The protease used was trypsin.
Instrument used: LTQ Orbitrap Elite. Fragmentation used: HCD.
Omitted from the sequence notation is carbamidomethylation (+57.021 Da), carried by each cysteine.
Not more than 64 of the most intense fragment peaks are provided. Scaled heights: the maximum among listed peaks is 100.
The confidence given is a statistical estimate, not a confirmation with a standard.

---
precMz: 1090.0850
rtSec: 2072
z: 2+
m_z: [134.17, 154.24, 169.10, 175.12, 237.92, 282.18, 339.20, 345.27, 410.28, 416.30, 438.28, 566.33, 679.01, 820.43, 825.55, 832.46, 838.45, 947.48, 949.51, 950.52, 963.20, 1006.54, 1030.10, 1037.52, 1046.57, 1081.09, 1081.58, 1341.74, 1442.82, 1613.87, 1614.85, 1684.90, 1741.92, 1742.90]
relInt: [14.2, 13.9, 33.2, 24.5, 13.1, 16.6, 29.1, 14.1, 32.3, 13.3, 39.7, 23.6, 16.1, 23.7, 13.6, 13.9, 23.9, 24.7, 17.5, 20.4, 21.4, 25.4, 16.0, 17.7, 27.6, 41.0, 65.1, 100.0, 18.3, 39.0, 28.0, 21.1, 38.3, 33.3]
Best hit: PAIGVGAGNTPVVVDETADIKR
Assignment confidence: very strong
Mods: none
Molecular formula: C94H159N27O32
Calculated monoisotopic mass: 2178.1644 Da
Error: -4.1 ppm
Explained intensity: 71%
Bonds covered: 12 of 21
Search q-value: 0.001
Observed mass: 2178.155 Da
Peak annotations: y1 +R 175.12, y3 +IK 416.30, y7 832.46, y8 +D 947.48, y9 +V 1046.57, y12 +PVV 1341.74, y15 +GNT 1613.87, y16 +A 1684.90, y17 +G 1741.92, y19²⁺ +GV 949.51, b2 +PA 169.10, b3 +I 282.18, b4 +G 339.20, b5 +V 438.28, b7 +GA 566.33, b10 +GNT 838.45, b10-H2O 820.43, a5 410.28, parent-H2O²⁺ 1081.09, parent-NH3²⁺ 1081.58